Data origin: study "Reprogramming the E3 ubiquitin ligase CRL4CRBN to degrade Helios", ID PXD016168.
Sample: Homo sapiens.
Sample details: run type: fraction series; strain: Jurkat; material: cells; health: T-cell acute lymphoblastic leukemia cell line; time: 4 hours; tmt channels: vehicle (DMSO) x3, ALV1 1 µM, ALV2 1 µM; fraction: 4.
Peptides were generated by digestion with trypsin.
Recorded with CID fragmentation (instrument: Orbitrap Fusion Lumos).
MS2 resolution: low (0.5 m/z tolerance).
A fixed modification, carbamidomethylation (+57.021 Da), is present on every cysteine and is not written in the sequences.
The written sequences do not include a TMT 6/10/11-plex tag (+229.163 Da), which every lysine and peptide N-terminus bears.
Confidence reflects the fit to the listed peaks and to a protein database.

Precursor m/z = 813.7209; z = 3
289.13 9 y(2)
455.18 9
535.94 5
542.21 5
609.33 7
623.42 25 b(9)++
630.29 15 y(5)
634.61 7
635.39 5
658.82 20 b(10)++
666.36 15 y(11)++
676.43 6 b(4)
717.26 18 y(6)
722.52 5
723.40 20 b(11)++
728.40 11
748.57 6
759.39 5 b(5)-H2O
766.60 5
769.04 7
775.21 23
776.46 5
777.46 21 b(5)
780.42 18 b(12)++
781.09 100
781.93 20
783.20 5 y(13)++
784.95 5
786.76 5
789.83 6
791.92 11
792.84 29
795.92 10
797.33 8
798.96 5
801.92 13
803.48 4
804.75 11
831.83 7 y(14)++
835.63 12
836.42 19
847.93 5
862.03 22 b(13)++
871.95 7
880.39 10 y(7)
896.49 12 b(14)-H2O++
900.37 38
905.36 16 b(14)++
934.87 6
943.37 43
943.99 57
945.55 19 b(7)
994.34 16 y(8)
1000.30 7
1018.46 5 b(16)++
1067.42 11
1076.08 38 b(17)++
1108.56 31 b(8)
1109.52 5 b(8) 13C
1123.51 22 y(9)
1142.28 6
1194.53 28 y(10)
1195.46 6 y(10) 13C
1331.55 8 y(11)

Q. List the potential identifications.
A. MTTLTPAYHAENYSPEDNR - very strong, 99%

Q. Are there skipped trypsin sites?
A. No missed cleavages.

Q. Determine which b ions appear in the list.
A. b4, b5, b7, b8, b9, b10, b11, b12, b13, b14, b16 and b17.

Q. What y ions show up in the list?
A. y2, y5, y6, y7, y8, y9, y10, y11, y13 and y14.

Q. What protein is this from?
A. Glutamine-dependent NAD(+) synthetase (NADSYN1, Q6IA69), residues 650 to 668.